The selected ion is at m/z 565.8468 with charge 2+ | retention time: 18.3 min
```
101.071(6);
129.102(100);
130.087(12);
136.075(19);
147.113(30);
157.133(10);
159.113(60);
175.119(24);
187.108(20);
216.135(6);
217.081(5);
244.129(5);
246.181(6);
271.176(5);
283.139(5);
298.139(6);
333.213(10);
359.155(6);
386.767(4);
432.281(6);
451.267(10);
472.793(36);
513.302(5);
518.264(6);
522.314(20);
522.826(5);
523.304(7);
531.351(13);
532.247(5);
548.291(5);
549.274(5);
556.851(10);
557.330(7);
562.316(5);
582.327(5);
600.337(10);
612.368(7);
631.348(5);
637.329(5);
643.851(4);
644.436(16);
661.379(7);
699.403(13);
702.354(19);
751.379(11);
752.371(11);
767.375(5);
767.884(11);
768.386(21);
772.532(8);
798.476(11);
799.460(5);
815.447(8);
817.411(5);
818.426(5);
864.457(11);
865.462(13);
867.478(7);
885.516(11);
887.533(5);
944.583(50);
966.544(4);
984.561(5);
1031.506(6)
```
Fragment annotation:
129.102 y1-H2O
159.113 a2
944.583 y9
472.793 y9^2
147.113 y1
187.108 b2
644.436 y6
699.403 b7
531.351 y5
130.087 y1-NH3
885.516 b9
798.476 b8
333.213 y3
600.337 b6
772.532 y7
557.330 precursor-NH3^2
432.281 y4
246.181 y2
216.135 a3
359.155 b4
244.129 b3
984.561 b10
582.327 b6-H2O
386.767 y7^2
Proposed peptides:
#1 SVGDKIVVSVK, probability 0.99
Chemical formula: C50H91N13O16; Precursor mass error: +7.4 ppm; Matched intensity: 57%; Backbone bonds with an ion: 9 of 10; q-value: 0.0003; Protein match: Large ribosomal subunit protein uL14 (rplN, F0RF02); Position in protein: 34-44; Order taken from the database: S1-V2

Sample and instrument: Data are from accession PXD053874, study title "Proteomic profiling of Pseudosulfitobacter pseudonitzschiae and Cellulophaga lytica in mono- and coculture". Organisms in this study: Cellulophaga lytica and Pseudosulfitobacter pseudonitzschiae. Experimental condition: material: cells from agar colonies; medium: RMAR agar (1.2% agar). Digested with trypsin. How were the spectra acquired? On Orbitrap Exploris 480, using HCD.